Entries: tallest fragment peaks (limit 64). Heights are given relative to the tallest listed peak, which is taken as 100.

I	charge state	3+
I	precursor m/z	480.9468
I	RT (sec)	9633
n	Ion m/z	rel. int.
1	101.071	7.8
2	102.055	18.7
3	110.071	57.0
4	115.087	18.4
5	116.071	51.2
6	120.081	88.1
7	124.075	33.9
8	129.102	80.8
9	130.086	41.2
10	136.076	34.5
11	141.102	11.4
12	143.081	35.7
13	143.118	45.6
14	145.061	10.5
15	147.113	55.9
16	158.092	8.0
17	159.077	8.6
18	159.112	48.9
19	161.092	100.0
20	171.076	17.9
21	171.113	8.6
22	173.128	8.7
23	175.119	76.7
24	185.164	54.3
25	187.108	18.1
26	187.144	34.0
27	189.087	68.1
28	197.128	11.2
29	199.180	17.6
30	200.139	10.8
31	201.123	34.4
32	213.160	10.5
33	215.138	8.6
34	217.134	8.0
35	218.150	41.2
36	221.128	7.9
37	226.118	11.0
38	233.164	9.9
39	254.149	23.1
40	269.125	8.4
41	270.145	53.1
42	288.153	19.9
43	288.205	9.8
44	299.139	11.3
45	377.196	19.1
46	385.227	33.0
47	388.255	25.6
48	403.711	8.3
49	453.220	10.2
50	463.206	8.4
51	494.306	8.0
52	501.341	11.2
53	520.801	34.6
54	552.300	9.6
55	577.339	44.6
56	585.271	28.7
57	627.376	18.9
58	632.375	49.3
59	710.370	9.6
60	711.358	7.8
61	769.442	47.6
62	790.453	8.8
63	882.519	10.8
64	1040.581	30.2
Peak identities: imm. H at 110.071 | y1-H2O+ at 129.102 | y1-NH3+ at 130.086 | internal-LG-CO at 143.118 | y1+ at 147.113 | internal-GT at 159.077 | internal-SV-CO at 159.112 | a2+ at 161.092 | b2-H2O+ at 171.076 | internal-LG at 171.113 | internal-VL-CO at 185.164 | internal-SV at 187.108 | internal-TL-CO at 187.144 | b2+ at 189.087 | internal-TL-H2O at 197.128 | y2-H2O+ at 200.139 | y2-NH3+ at 201.123 | internal-VL at 213.160 | internal-TL at 215.138 | y2+ at 218.150 | b3-H2O+ at 270.145 | b3+ at 288.153 | y7++ at 385.227 | y4+ at 388.255 | y5+ at 501.341 | y10++ at 520.801 | y11++ at 577.339 | y6+ at 632.375 | y7+ at 769.442 | y8+ at 882.519 | y10+ at 1040.581
ID: TSVLGTLHMLGLAK
Certainty: 99%
Elemental formula: C64H113N17O18S | Calculated mass: 1439.8170 Da | Precursor mass error: +1.1 ppm | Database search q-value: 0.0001 | Observed mass: 1439.819 Da | Residues whose order the peaks leave open: T1-S2, G5-T6, G11-L12

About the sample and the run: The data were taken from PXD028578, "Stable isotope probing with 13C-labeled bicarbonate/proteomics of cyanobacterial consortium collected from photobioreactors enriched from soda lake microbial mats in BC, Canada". Recorded for this sample: organism: cyanobacterial consortium (Candidatus Phormidium alkaliphilum with heterotrophic bacteria); material: cell pellet; treatment: 13C-bicarbonate (2% 13C); setting: stirred photobioreactor, 16:8 h light:dark. Protein digestion was performed with trypsin. Tandem mass spectra were obtained on Q Exactive by means of HCD fragmentation.